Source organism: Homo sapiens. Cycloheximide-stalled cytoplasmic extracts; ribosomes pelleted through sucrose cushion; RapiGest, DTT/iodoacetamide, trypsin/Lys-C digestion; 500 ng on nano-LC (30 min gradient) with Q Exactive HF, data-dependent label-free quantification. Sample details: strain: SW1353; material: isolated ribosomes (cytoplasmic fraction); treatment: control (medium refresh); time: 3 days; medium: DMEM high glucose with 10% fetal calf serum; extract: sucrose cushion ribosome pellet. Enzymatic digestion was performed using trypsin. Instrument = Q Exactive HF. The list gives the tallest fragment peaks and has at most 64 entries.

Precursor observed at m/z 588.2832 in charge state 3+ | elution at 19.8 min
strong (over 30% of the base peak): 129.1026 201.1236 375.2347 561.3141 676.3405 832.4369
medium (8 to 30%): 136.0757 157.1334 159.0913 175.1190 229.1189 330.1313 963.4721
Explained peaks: 175.1190: y1 +R, 375.2347: y3 +SL, 561.3141: y4 +W, 676.3405: y5 +D, 832.4369: y7 +GV, 963.4721: y8 +M, 229.1189: b2 +DL, 201.1236: a2, 330.1313: int(EEA), 159.0913: immonium W
Peptide: DLEEALEMGVDWSLR, very high, 99%
Mods: none
Precursor error: +1.9 ppm
Explained intensity: 80%
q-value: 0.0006
From protein: RNA-splicing ligase RtcB homolog (RTCB, Q9Y3I0)
Precursor neutral mass: 1761.828 Da